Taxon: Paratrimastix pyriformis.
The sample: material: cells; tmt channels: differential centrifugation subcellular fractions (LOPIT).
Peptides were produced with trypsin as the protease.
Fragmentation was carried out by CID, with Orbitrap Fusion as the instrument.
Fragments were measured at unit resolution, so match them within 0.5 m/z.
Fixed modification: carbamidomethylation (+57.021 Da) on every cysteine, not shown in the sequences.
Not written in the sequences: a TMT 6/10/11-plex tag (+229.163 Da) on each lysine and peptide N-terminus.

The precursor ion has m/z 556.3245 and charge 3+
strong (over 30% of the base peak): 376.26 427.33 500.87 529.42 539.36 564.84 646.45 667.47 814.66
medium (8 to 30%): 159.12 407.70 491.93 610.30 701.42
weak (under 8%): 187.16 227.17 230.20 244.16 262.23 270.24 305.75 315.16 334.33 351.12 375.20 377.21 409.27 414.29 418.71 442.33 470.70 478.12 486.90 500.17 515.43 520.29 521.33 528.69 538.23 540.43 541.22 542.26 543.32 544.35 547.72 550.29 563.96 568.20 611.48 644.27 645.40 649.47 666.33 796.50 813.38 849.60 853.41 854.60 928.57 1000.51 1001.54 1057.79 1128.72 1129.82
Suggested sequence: ALETGIWGAYK
Confidence: 0.99
Modifications: only the fixed ones; Share of listed intensity explained: 90%; Bonds covered: 8 of 10; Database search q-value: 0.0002; From protein: Formimidoyltransferase-cyclodeaminase (PAPYR_10839, A0ABQ8U6W1); Residues the ladder does not order: A1-E3
Peak labels: imm(W) 159.12; y2^2 270.24; y4^2 334.33; y1 376.26; y1 13C 377.21; b6^2 407.70; y5^2 427.33; b7-H2O^2 491.93; b7^2 500.87; a3 515.43; b8-H2O^2 520.29; b8^2 529.42; y2 539.36; y2 13C 540.43; b3 543.32; b3 13C 544.35; b9^2 564.84; y3 610.30; y3 13C 611.48; b4 644.27; b10^2 646.45; y4-H2O 649.47; y4 667.47; b5 701.42; b6-H2O 796.50; b6 814.66; y5 853.41; y5 13C 854.60; b7 1000.51; b7 13C 1001.54; b9 1128.72; b9 13C 1129.82